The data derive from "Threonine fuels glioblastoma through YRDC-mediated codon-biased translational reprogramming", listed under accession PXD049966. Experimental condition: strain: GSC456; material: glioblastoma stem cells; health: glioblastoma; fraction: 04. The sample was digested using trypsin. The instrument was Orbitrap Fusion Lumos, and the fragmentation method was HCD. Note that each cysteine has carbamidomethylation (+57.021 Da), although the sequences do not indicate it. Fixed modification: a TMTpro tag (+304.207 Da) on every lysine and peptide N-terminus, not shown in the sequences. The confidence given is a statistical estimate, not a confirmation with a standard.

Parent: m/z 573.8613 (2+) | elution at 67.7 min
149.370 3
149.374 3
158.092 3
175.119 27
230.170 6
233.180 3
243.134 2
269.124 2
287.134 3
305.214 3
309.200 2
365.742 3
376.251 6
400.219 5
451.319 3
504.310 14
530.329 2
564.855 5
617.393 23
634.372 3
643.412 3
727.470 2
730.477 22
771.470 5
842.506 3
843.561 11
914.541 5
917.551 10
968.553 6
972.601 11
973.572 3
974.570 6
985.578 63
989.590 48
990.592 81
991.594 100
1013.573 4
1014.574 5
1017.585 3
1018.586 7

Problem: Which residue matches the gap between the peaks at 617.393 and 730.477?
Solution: The residue mass of leucine or isoleucine (L/I) is 113.084, which matches the gap of 113.084.

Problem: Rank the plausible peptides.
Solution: AQILLER
Confidence: 90%
Not ruled out: AQLLLER 5%

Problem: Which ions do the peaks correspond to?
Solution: 158.092 is y1-NH3, 175.119 is y1, 287.134 is y2-NH3, 305.214 is tag ion, 376.251 is b1, 400.219 is y3-NH3, 504.310 is b2, 530.329 is y4, 564.855 is parent-H2O 2+, 617.393 is b3, 643.412 is y5, 730.477 is b4, 771.470 is y6, 843.561 is b5, 972.601 is b6

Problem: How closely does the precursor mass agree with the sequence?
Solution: Error in ppm: -1.1 (calculated m/z 573.8619).

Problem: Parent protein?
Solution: Threonine synthase-like 1 (THNSL1, Q8IYQ7), residues 292 to 298; number of other genes with the same peptide: 1.